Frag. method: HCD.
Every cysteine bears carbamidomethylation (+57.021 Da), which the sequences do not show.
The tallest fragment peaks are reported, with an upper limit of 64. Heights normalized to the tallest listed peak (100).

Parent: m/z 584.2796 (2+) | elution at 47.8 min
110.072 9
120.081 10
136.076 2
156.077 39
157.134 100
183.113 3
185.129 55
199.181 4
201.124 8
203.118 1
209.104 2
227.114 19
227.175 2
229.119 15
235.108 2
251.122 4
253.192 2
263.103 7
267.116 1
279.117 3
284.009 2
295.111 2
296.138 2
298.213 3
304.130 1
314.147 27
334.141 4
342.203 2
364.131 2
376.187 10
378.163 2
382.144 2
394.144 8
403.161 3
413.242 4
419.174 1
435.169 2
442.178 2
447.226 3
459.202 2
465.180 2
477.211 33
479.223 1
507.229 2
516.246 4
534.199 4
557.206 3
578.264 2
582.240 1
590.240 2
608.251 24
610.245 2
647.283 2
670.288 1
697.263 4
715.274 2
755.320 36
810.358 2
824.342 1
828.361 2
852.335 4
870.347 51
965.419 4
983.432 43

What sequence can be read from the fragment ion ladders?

For the precursor at m/z 584.2796 in charge state 2+, the neutral mass is 1166.545 Da.

The y series is read from the C-terminus and starts from water plus a proton (19.018):
y1 156.077: +137.059 = H
y2 227.114: +71.037 = A
y3 314.147: +87.033 = S
y4 477.211: +163.064 = Y
y5 608.251: +131.040 = M
y6 755.320: +147.069 = F
y7 870.347: +115.027 = D
y8 983.432: +113.085 = L/I
What is left from the last y ion to MH+: 184.12 = a gap that could be A + L/I

From a start of one proton (1.007), the b ions read from the N-terminal end:
b2 185.129: +184.122 = a gap that could be A + L/I
b3 298.213: +113.084 = L/I
b4 413.242: +115.029 = D

So far the sequence reads <gap 184.122>LDFMYSAH, with masses in place of the unread parts. L is written for L/I.

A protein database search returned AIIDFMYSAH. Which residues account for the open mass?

184.122 Da is AI, whose residues add up to 184.121.
Calculated mass 1166.543 Da; observed 1166.545 Da.

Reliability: firm
Explained peaks: 157.13 a2; 185.13 b2; 870.35 y7; 983.43 y8; 156.08 y1; 755.32 y6; 477.21 y4; 314.15 y3; 608.25 y5; 227.11 y2; 229.12 internal ID; 120.08 imm F; 376.19 internal IDF; 110.07 imm H; 394.14 internal DFM; 201.12 internal ID-CO; 263.10 internal DF; 413.24 b4; 852.34 y7-H2O; 965.42 y8-H2O; 199.18 internal II-CO; 251.12 internal FM-CO; 279.12 internal FM; 298.21 b3; 557.21 internal DFMY; 507.23 internal IDFM; 342.20 internal IID; 235.11 internal DF-CO; 136.08 imm Y; 378.16 y6^2; 296.14 y3-H2O; 459.20 y4-H2O; 442.18 internal FMY; 227.18 internal II; 209.10 y2-H2O; 295.11 internal MY; 364.13 internal MYS-H2O; 590.24 y5-H2O; 382.14 internal MYS; 267.12 internal MY-CO